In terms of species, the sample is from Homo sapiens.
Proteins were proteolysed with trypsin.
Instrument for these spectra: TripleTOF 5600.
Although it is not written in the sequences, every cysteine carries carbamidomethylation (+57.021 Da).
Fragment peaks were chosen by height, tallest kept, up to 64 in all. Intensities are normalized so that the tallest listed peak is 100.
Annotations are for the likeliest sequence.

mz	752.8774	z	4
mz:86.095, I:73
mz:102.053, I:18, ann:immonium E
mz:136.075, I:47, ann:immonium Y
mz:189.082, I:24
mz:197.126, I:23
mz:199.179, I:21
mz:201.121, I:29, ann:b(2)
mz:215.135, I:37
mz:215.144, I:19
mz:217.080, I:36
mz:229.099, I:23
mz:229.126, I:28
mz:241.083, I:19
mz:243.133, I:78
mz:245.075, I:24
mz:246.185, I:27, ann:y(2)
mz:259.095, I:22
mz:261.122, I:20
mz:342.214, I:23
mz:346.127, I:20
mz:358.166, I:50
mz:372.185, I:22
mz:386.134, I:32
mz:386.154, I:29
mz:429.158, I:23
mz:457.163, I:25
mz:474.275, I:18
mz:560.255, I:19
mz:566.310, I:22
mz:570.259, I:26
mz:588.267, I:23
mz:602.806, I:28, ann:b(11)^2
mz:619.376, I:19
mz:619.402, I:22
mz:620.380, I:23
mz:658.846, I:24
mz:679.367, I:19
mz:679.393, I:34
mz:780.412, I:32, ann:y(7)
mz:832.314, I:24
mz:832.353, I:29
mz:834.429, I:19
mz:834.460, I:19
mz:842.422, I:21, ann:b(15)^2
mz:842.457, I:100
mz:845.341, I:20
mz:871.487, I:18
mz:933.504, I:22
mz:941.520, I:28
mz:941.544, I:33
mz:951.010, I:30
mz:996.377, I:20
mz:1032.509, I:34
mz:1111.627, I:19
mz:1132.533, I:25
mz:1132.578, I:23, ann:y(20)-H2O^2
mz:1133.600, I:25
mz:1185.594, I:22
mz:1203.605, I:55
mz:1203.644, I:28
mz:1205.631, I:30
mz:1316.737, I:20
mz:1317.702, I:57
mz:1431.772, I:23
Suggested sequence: VTVTNPDTGRYVHKDETMSPSTAFQVK
Reliability: 50%
Runners-up: SEEELEDYIVEIEILATCDHPYIVK as its M+1 isotope [5%]
More than one peptide fits the precursor and some of the fragments.
Observed mass: 3007.480 Da